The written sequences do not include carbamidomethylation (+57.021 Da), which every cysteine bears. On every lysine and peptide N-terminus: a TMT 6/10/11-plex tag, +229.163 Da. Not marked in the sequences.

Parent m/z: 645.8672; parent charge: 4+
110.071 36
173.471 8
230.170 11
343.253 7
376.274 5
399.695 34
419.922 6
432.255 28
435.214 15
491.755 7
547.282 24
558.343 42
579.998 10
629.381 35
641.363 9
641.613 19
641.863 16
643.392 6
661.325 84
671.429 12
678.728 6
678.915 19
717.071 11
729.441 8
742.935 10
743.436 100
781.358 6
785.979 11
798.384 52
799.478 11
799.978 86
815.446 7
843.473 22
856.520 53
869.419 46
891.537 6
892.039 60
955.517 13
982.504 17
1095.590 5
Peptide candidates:
1. ISQIGDGKVEIIAHNDLSGR - confident, 99%
Mods: only the fixed ones
Molecular formula: C106[13C]8H192N30[15N]2O35
Monoisotopic mass: 2579.4437 Da
Explained intensity: 93%
Bonds covered: 13 of 19
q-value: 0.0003
Protein match: 60S ribosomal protein L22-like protein (CTHT_0052850, G0SDS8)
Protein's organism: Chaetomium thermophilum
Order not shown by the fragments: S2-Q3, G5-D6, G7-K8, L17-R20
Matched peaks: 432.255 y4, 547.282 y5, 661.325 y6, 798.384 y7, 399.695 y7²⁺, 869.419 y8, 435.214 y8²⁺, 982.504 y9, 491.755 y9²⁺, 1095.590 y10, 579.998 y14³⁺, 955.517 y16²⁺, 343.253 b1, 558.343 b3, 671.429 b4, 843.473 b6, 629.381 b8²⁺, 678.915 b9²⁺, 743.436 b10²⁺, 799.978 b11²⁺, 856.520 b12²⁺, 892.039 b13²⁺, 678.728 b15³⁺, 717.071 b16³⁺, 781.358 y7-NH3, 641.363 p-H2O⁴⁺, 641.613 p-NH3⁴⁺, 643.392 internal GKVE, 110.071 immonium H, 230.170 whole tag, 641.863 p-NH3⁴⁺ iso1

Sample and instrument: The sample was taken from Thermochaetoides thermophila. Conditions of this sample: strain: CGMCC 3.17990; material: mycelium; medium: CCM medium; time: 3 days growth; temperature: 30, 50 and 55 °C mixed in one TMT set; fraction: 7. Proteolysis was carried out with trypsin. Spectra from Q Exactive Plus, fragmentation method HCD.